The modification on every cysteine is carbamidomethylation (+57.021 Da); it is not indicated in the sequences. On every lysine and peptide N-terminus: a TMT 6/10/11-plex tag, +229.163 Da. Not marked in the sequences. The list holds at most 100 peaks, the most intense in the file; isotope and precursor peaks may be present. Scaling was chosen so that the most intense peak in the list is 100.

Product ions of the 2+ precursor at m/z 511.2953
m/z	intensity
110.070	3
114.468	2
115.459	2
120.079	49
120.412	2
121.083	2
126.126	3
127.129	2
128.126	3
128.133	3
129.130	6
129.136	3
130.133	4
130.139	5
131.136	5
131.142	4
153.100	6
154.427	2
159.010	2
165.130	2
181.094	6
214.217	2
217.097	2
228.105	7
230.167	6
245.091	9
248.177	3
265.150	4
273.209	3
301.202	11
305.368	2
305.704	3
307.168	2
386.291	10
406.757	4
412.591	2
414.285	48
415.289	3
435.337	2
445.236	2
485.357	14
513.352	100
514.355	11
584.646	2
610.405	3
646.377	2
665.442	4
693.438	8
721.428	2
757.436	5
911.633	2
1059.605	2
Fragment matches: 513.352 = b(3), 120.079 = imm(F), 414.285 = b(2), 485.357 = a(3), 514.355 = b(3) isotope, 301.202 = b(1), 386.291 = a(2), 245.091 = PM[Oxidation] internal, 693.438 = b(5)-CH4SO, 129.130 = tag reporter, 230.167 = cleaved tag, 131.136 = tag reporter, 757.436 = b(5), 130.139 = tag reporter, 130.133 = tag reporter, 265.150 = y(2), 131.142 = tag reporter, 415.289 = b(2) isotope, 128.126 = tag reporter, 129.136 = tag reporter, 610.405 = b(4), 128.133 = tag reporter, 273.209 = a(1), 126.126 = tag reporter, 127.129 = tag reporter, 121.083 = imm(F) isotope, 217.097 = PM[Oxidation]-CO internal, 445.236 = y(4)-CH4SO
Leading candidate: ALVPM[Oxidation]FV
Estimated confidence: very likely, 95%
Modified residues: oxidation on M5; Elemental formula: C46[13C]4H81N8[15N]O11S; Monoisotopic mass: 1020.5881 Da; Precursor mass error: -11.8 ppm; Backbone bonds with an ion: 5 of 6; Protein: NADPH--cytochrome P450 reductase (Por, P37040); Location: 507-513; Species: Mus musculus; Observed mass: 1020.576 Da; Cleavage: one end was not made by the enzyme; Stretches of unproven order: F6-V7

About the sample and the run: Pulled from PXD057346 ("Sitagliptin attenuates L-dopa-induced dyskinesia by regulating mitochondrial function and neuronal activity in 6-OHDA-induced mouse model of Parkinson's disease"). Sample origin: Mus musculus. The sample: run type: fraction series; material: striatum; mixed conditions: vehicle + L-dopa and sitagliptin + L-dopa; fraction: fraction 07. Protease for the digest: trypsin. The fragmentation method was HCD, and the measurements were made on Orbitrap Exploris 240.